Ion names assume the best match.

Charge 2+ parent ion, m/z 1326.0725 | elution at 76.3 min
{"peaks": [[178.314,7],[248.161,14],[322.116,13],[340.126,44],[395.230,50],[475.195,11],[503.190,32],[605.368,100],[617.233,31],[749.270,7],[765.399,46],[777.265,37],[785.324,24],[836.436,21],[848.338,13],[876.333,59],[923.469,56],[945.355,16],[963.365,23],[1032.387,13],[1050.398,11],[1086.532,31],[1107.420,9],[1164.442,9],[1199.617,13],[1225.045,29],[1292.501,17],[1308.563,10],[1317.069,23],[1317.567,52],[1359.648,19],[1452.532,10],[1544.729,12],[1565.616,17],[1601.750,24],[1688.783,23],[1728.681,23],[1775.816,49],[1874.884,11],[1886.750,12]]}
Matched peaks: 248.16: y2, 395.23: y3, 605.37: y5, 765.40: y6, 836.44: y7, 923.47: y8, 1086.53: y9, 1199.62: y10, 1359.65: y11, 1544.73: y13, 1601.75: y14, 1688.78: y15, 1775.82: y16, 1874.88: y17, 1225.05: y21++, 340.13: b3, 503.19: b4, 617.23: b5, 777.27: b6, 876.33: b7, 963.37: b8, 1050.40: b9, 1107.42: b10, 1164.44: b11, 1292.50: b12, 1452.53: b13, 1565.62: b14, 1728.68: b15, 1886.75: b17, 322.12: b3-H2O, 945.36: b8-H2O, 1032.39: b9-H2O, 475.20: a4, 749.27: a6, 848.34: a7, 1317.07: precursor-H2O++, 1317.57: precursor-NH3++
Top hit: SDHYNC(cam)VSSGGQC(cam)LYSAC(cam)PIFTK
Probability: 99%
Mods: carbamidomethylation on C6, carbamidomethylation on C13 and carbamidomethylation on C18 | Chemical formula: C112H167N31O38S3 | Share of listed intensity explained: 96% | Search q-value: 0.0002 | Protein: Beta-defensin 1 (DEFB1, P60022) | Residues: 32-54 | Measured neutral mass: 2650.130 Da | Order taken from the database: S1-D2, P19-I20, T22-K23

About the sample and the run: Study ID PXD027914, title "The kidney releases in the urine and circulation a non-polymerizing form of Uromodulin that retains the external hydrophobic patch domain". Derived from Homo sapiens. Recorded for this sample: method: Orbitrap Fusion Lumos, trypsin digest, EThcD. Proteolysis was carried out with trypsin. Acquired with HCD fragmentation.